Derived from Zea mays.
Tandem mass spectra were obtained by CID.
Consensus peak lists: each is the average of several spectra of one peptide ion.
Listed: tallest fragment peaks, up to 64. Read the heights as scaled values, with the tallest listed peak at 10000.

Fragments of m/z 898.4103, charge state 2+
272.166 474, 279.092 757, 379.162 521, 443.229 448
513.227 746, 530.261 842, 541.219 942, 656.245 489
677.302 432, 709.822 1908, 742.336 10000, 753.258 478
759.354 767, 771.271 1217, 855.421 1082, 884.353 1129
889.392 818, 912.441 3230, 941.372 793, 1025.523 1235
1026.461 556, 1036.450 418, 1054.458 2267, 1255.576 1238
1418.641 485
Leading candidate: YDVYN[+0.9840]DLGLPDSGNPR, 0.99
Formula: C78H114N20O29
Explained intensity: 97%
Bonds covered: 11 of 15
Peak assignments: 272.17 (y2), 279.09 (b2), 443.23 (y4), 513.23 (a4), 530.26 (y5), 541.22 (b4), 656.25 (b5), 709.82 (y13^2), 742.34 (y7), 753.26 (b6-H2O), 759.35 (y14^2), 771.27 (b6), 855.42 (y8), 884.35 (b7), 889.39 (parent-H2O^2), 912.44 (y9), 941.37 (b8), 1025.52 (y10), 1026.46 (a9), 1036.45 (b9-H2O), 1054.46 (b9), 1255.58 (y12), 1418.64 (y13)